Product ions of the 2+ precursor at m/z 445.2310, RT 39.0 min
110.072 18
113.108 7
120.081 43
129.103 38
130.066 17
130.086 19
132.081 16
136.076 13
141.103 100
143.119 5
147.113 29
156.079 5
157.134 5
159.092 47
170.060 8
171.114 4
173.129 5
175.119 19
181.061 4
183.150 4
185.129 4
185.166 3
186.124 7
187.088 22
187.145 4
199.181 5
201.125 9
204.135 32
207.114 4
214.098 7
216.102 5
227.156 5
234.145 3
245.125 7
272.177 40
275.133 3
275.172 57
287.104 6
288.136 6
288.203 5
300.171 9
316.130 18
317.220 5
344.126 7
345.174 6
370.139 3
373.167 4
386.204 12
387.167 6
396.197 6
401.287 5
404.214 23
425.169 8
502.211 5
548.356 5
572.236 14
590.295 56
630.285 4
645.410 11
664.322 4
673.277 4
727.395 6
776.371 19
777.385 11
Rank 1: IWWEAGK
Certainty: 70%
Other candidates: LWWEAGK [30%]
The sequence fits with Ile and with Leu.
Fragment matches (top candidate): 129.103: y1-H2O; 130.086: y1-NH3; 147.113: y1; 159.092: imm W; 186.124: y2-H2O; 204.135: y2; 272.177: a2; 275.172: y3; 300.171: b2; 386.204: y4-H2O; 387.167: int(WEA); 404.214: y4; 502.211: int(WWE); 590.295: y5; 776.371: y6

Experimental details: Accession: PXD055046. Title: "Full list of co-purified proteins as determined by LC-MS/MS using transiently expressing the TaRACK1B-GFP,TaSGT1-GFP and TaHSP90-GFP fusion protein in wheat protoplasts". Sample from Triticum aestivum. Conditions of this sample: material: protoplasts; genotype: transient expression of TaSGT1-GFP; treatment: bait TaSGT1-GFP; time: 16 h after transfection; extract: immunoprecipitation eluate. Proteins were subjected to digestion with trypsin. Ions fragmented via HCD.